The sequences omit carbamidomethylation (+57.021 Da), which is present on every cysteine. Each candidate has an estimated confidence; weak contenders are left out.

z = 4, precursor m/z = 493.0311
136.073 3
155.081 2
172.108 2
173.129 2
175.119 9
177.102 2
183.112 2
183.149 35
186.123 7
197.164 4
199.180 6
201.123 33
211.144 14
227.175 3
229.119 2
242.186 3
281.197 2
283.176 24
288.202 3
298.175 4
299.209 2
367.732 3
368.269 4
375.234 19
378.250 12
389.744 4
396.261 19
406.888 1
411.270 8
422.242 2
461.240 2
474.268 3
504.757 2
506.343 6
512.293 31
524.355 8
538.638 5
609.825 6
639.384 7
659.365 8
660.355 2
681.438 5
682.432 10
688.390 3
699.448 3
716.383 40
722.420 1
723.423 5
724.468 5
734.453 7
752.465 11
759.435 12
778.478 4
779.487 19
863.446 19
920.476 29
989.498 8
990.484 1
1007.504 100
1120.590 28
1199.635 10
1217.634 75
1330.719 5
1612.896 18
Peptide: DLKPGKLPLSGFGFHSLR [firm]
Explained intensity: 80%
Taxon: Sordaria macrospora
Observed mass: 1968.095 Da
Residues whose order the peaks leave open: D1-L2, P4-K6
Interpreted peaks: int(PG) at 155.081 | y1 at 175.119 | int(LP-CO) at 183.149 | int(GK) at 186.123 | a2 at 201.123 | int(LP) at 211.144 | b2 at 229.119 | int(LK) at 242.186 | int(KPG) at 283.176 | y2 at 288.202 | int(PLS) at 298.175 | int(GKL) at 299.209 | b7-H2O^2+ at 367.732 | y3 at 375.234 | int(LKPG) at 396.261 | int(KPGK) at 411.270 | y4 at 512.293 | b6 at 639.384 | y5 at 659.365 | y6 at 716.383 | a7 at 724.468 | b7-H2O at 734.453 | b7 at 752.465 | y7 at 863.446 | y8 at 920.476 | y9-H2O at 989.498 | y9-NH3 at 990.484 | y9 at 1007.504 | y10 at 1120.590 | y11-H2O at 1199.635 | y11 at 1217.634 | y12 at 1330.719 | y15 at 1612.896

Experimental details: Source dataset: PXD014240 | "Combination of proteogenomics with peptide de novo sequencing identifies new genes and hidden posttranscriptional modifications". The sample originates from Sordaria macrospora. The sample: strain: R19027 (wild type); genotype: wild type; genome: PRJNA391581; material: mycelium; time: 7 days; medium: BMM liquid medium; method: trypsin digestion, pH 8. Cleavage enzyme: trypsin.